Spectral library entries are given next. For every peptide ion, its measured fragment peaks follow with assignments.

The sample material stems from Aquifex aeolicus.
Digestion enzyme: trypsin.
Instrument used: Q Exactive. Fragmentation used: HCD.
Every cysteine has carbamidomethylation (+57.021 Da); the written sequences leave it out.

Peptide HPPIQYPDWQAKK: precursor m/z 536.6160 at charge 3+
(159.092,151) "imm. W"
(167.056,94)
(175.107,67)
(200.139,75) "int. AK"
(209.134,118)
(213.087,133) "int. PD"
(235.119,273) "b2"
(287.160,148) "b5^2+"
(299.062,601)
(308.196,86) "int. PPI"
(314.161,95) "b3-18"
(330.696,71) "y5^2+"
(332.172,114) "b3"
(346.244,125) "y3"
(359.029,87)
(415.036,197)
(436.255,266) "int. PPIQ"
(436.735,396) "y7^2+"
(445.256,535) "b4"
(462.282,144)
(474.305,88) "y4"
(490.930,71) "y12^3+"
(527.225,110) "int. PDWQ"
(555.303,162) "b5-18"
(573.314,883) "b5"
(598.257,131)
(599.329,113)
(646.330,77)
(660.383,341) "y5"
(684.357,85)
(708.381,87) "a6"
(726.357,80) "int. PDWQAK"
(735.890,283) "y12^2+"
(736.383,460) "b6"
(775.409,262) "y6"
(785.402,155)
(811.398,88)
(872.462,999) "y7"
(898.487,181)
(1035.523,168) "y8"
Certainty: 99%

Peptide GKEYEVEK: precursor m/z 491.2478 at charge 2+
(169.098,203) "b2-17"
(173.129,450)
(175.119,317)
(186.124,417) "b2"
(201.123,200)
(204.135,164)
(258.143,222) "y2-18"
(276.152,182) "y2"
(289.070,144)
(375.224,252) "y3"
(376.721,173)
(420.992,999)
(422.001,287)
(425.721,594)
(434.232,352)
(659.333,216)
(667.331,543) "y5"
(668.321,209)
(681.281,289)
(749.368,189)
(796.375,962) "y6"
Certainty: 99%

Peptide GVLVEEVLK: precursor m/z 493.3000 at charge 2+
(155.081,23)
(157.085,32)
(157.097,404) "b2"
(175.119,26)
(185.165,396) "int. VL-28"
(187.144,30)
(188.890,22)
(197.129,25)
(199.181,26)
(201.124,40) "int. VE-28"
(213.160,151) "int. VL"
(225.160,73)
(229.118,54) "int. VE"
(259.093,57) "int. EE"
(260.197,187) "y2"
(270.181,243) "b3"
(342.203,51) "int. LVE"
(358.160,218) "int. VEE"
(359.267,111) "y3"
(400.548,21)
(415.257,56) "y7^2+"
(429.230,30)
(457.229,83) "int. VEEV"
(470.298,37) "y4-18"
(471.244,175) "int. LVEE"
(484.295,62) "p-18^2+"
(488.310,120) "y4"
(537.419,24)
(542.320,51)
(556.284,32)
(570.317,165)
(599.339,49) "y5-18"
(617.351,895) "y5"
(683.403,32)
(716.289,33)
(716.419,999) "y6"
(803.570,22)
(829.346,48)
(829.503,940) "y7"
(835.636,25)
Certainty: 99%

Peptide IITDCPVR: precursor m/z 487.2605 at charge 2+
(175.119,47) "y1"
(183.113,21)
(193.097,21)
(199.180,549) "a2"
(200.139,49)
(201.123,21)
(219.149,73)
(227.175,125) "b2"
(229.118,27)
(310.176,17)
(354.214,44) "y3-17"
(371.240,68) "y3"
(373.226,41)
(398.240,36)
(421.713,24) "y7-18^2+"
(430.739,51)
(470.208,28)
(478.254,25) "p-18^2+"
(502.324,18)
(514.247,23) "y4-17"
(531.271,363) "y4"
(599.250,31)
(601.281,30)
(630.420,19)
(631.393,21)
(646.298,125) "y5"
(703.313,31)
(710.281,23)
(714.374,34)
(728.293,89)
(729.312,17)
(730.325,17) "y6-17"
(744.472,35)
(745.455,69)
(747.345,999) "y6"
(757.335,29)
(805.369,45)
(842.424,28) "y7-18"
(860.445,221)
(875.359,72)
Certainty: 99%

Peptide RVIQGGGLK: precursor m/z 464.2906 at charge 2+
(171.149,225)
(197.129,238)
(201.088,83)
(215.139,173)
(216.098,188)
(223.065,126)
(260.197,137) "y2"
(306.186,164) "b6^2+"
(307.668,211)
(315.168,98)
(317.221,91) "y3"
(357.695,99)
(359.029,128)
(361.026,562)
(366.209,93)
(370.952,91)
(407.195,82)
(413.177,100)
(429.094,103)
(431.089,296)
(431.266,109) "y5"
(446.698,250)
(446.771,79)
(455.290,115) "p-18^2+"
(455.708,89)
(455.779,278) "p-17^2+"
(497.321,105) "b4"
(596.396,101)
(603.320,607)
(611.365,129) "b6"
(614.328,232)
(640.395,108) "a7"
(668.385,999) "b7"
(672.407,95) "y7"
(692.311,124)
(731.409,421)
(753.475,878) "a8"
(781.469,677) "b8"
(799.490,129)
(830.484,87)
Certainty: 99%